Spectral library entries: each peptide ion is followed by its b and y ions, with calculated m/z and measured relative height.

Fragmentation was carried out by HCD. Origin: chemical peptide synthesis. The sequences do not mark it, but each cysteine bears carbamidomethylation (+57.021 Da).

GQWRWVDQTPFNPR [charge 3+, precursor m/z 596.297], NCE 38
  630.336 (999) <y5>
  175.119 (355) <y1>
  928.442 (248) <b7>
  533.283 (240) <y4>
  528.268 (180) <b4>
  315.672 (175) <y5++>
  272.172 (163) <y2>
  731.383 (115) <y6>
  186.087 (112) <b2>
  801.402 (98) <y12++>
  386.215 (98) <y3>
  714.347 (84) <b5>
  859.442 (82) <y7>
  813.415 (75) <b6>
  1056.501 (69) <b8>
  974.469 (61) <y8>
  267.145 (44) <y4++>
  708.363 (34) <y11++>

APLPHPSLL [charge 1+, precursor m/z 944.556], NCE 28
  663.382 (999) <y6>
  516.293 (618) <b5>
  429.271 (409) <y4>
  813.462 (211) <b8>
  776.466 (152) <y7>
  873.519 (65) <y8>
  700.378 (62) <b7>
  566.330 (42) <y5>
  379.234 (42) <b4>
  245.186 (34) <y2>
  613.346 (26) <b6>
  282.181 (25) <b3>

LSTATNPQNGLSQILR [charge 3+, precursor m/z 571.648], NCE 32
  616.378 (999) <y5>
  900.526 (463) <y8>
  175.119 (452) <y1>
  288.203 (416) <y2>
  201.123 (324) <b2>
  786.483 (299) <y7>
  529.346 (173) <y4>
  563.322 (168) <y10++>
  729.462 (162) <y6>
  401.287 (157) <y3>
  685.352 (71) <b7>
  1125.637 (53) <y10>
  588.299 (50) <b6>
  308.692 (44) <y5++>
  1028.585 (41) <y9>

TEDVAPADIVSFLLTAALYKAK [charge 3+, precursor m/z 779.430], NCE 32
  346.124 (999) <b3>
  1325.783 (622) <y12>
  911.030 (507) <y17++>
  231.098 (498) <b2>
  978.598 (395) <y9>
  865.514 (343) <y8>
  1424.851 (339) <y13>
  1091.682 (302) <y10>
  1238.751 (218) <y11>
  946.548 (203) <y18++>
  693.429 (177) <y6>
  764.466 (166) <y7>
  509.308 (148) <y4>
  346.245 (119) <y3>
  445.193 (110) <b4>
  516.230 (90) <b5>
  147.113 (83) <y1>
  622.392 (80) <y5>
  218.150 (62) <y2>
  1537.935 (61) <y14>
  1652.962 (43) <y15>